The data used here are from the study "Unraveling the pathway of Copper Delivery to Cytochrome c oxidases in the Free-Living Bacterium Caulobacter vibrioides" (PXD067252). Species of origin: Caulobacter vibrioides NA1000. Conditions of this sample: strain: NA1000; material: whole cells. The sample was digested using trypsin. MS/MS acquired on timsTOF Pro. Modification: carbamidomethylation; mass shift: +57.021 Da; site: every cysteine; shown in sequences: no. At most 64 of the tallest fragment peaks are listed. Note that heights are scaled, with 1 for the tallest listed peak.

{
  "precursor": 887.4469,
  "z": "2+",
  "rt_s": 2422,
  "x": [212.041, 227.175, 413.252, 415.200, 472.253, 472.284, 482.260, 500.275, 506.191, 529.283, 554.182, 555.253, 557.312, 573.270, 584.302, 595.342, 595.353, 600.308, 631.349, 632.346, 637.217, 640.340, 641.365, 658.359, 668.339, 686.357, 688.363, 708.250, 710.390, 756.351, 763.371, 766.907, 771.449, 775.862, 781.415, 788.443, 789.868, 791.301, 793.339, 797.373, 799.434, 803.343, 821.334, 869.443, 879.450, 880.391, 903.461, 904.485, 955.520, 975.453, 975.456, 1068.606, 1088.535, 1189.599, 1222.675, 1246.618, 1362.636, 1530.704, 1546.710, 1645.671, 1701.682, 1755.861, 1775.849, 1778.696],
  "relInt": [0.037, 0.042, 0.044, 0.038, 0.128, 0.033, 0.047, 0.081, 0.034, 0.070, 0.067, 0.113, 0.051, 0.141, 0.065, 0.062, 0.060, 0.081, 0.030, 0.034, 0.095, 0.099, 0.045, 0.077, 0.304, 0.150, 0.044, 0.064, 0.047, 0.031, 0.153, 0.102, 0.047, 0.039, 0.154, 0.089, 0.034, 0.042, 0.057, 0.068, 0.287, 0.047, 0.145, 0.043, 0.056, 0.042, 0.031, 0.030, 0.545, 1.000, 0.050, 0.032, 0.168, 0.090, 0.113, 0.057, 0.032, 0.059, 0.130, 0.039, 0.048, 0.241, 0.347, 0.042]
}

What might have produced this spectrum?
ILWDGTLPDYQPAER [99%]

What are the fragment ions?
y_8: 975.453
b_6-H2O: 668.339
b_7: 799.434
y_9: 1088.535
b_7-H2O: 781.415
y_6: 763.371
b_6: 686.357
y_4: 472.253
y_10: 1189.599
y_5: 600.308
a_6: 658.359
y_13-NH3: 1530.704
y_11: 1246.618
b_3: 413.252
b_2: 227.175
internal-LWD: 415.200

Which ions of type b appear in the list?
b2, b3, b6 and b7.

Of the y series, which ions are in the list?
y4, y5, y6, y8, y9, y10 and y11.